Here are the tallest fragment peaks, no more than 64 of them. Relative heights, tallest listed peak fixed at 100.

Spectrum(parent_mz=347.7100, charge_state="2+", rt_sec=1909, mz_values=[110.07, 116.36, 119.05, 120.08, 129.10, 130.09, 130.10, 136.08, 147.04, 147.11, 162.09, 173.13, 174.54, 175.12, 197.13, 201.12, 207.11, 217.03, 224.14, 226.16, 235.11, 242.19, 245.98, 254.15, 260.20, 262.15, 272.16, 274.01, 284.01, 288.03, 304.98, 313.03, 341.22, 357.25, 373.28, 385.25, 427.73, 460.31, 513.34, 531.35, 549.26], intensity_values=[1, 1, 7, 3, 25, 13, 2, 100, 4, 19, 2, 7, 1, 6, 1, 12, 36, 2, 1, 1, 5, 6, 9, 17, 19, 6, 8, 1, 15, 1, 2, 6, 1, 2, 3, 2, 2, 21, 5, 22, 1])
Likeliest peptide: YASLLK (good, 90%)
PTMs: none | Molecular formula: C33H55N7O9 | Calculated monoisotopic mass: 693.4061 Da | Matched intensity: 80% | Bond coverage: 5 of 5
Labelled peaks: 136.08 imm. Y, 207.11 a2, 129.10 y1-18, 531.35 y5, 460.31 y4, 260.20 y2, 147.11 y1, 254.15 internal ASL-18, 130.09 y1-17, 201.12 internal SL, 272.16 internal ASL, 173.13 internal SL-28, 242.19 y2-18, 513.34 y5-18, 235.11 b2, 373.28 y3, 385.25 internal ASLL

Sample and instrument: The sample was prepared from Homo sapiens. Fragmentation: HCD.